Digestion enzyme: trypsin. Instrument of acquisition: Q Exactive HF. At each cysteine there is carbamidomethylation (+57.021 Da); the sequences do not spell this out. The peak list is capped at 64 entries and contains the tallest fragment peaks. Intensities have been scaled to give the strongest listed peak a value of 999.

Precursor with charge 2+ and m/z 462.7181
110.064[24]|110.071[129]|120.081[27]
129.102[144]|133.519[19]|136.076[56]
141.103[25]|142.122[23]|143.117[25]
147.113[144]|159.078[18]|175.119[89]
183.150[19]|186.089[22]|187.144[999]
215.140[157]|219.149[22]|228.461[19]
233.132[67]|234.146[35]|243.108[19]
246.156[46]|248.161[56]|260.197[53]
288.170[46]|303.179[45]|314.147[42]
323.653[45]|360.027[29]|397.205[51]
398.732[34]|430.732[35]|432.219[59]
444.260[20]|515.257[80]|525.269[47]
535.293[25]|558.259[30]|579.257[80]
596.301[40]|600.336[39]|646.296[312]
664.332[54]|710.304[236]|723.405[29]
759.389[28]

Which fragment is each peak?
175.119 y1 +R | 303.179 y2 +Q | 432.219 y3 +E | 579.257 y4 +M[Oxidation] | 710.304 y5 +M | 215.140 b2 +TL | 515.257 y4-CH4SO | 646.296 y5-CH4SO | 759.389 y6-CH4SO | 558.259 b5-CH4SO | 187.144 a2

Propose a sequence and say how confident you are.
TLMM[Oxidation]EQR [98%]